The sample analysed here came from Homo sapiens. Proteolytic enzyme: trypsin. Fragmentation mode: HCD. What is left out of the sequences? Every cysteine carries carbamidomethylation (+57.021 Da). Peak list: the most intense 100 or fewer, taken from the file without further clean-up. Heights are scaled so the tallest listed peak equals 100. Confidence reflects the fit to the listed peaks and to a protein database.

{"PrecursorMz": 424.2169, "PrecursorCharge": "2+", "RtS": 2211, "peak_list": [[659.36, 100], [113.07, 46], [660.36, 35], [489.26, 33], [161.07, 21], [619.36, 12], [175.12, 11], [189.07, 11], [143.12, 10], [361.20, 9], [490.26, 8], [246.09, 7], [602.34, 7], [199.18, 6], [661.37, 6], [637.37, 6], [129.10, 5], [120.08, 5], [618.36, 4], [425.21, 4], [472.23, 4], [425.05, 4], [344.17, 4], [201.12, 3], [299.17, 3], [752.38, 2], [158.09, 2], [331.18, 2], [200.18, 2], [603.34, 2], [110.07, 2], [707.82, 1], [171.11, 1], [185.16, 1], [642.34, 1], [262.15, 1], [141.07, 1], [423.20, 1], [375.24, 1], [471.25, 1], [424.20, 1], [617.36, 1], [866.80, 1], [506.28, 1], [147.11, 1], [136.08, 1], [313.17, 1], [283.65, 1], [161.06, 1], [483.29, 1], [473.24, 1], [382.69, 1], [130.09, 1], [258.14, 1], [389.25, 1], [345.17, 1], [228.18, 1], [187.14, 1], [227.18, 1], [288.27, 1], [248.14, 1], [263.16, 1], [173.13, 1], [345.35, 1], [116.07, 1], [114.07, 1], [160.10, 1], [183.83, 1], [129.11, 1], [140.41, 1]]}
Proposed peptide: GMGIQWR
Posterior probability: 99%
Modified residues: none
Elemental formula: C37H58N12O9S
Calculated monoisotopic mass: 846.4170 Da
Mass error: +2.6 ppm
Explained intensity: 67%
Bonds covered: 5 of 6
Source protein: Phospholipid-transporting ATPase ABCA3 (ABCA3, Q99758)
Species: Homo sapiens
Measured neutral mass: 846.419 Da
Labelled peaks: y(1)+ at 175.12; y(2)+ at 361.20; y(3)+ at 489.26; y(4)+ at 602.34; y(5)+ at 659.36; b(2)+ at 189.07; b(3)+ at 246.09; y(1)-NH3+ at 158.09; y(2)-NH3+ at 344.17; y(3)-H2O+ at 471.25; y(3)-NH3+ at 472.23; a(2)+ at 161.07; internal GI-CO at 143.12; internal GI at 171.11; internal GIQ at 299.17; y(3)-NH3+ M+1 at 473.24; y(3)+ M+1 at 490.26; y(4)+ M+1 at 603.34; y(5)+ M+1 at 660.36; y(5)+ M+2 at 661.37